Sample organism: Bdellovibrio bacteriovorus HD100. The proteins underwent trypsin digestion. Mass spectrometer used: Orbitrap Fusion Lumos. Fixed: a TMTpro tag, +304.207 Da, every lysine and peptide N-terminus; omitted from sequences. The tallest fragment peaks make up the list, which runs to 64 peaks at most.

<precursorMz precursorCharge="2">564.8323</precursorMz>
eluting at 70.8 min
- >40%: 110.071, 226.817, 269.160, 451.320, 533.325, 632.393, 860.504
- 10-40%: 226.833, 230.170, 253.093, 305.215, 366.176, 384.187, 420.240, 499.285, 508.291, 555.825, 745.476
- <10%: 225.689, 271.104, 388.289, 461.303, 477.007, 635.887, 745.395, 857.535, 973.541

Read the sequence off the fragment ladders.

The precursor ion (m/z 564.8323, charge 2+) has a neutral mass of 1127.650 Da.

b series read N-terminus first; origin at a proton (1.007):
b1 420.240: +419.233 = D with the terminal +304.21
b2 533.325: +113.085 = L/I
b3 632.393: +99.068 = V
b4 745.476: +113.083 = L/I
b5 860.504: +115.028 = D
Subtracting water and the last b ion from MH+: 250.14 = a gap that may be H + L/I (this step gives no order)

What the steps support is DLVLD[250.14]; they leave the rest open. L is written for L/I.

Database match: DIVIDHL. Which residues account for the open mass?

Gap 250.14 -> HL (250.143)
Whole peptide: calculated 1127.651 Da, measured 1127.650.

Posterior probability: 99%
Assignments:
110.07  imm. H
253.09  internal DH
269.16  y2
305.22  intact tag
366.18  y3-H2O
384.19  y3
420.24  b1
499.29  b6++
533.33  b2
555.83  precursor-H2O++
632.39  b3
745.48  b4
860.50  b5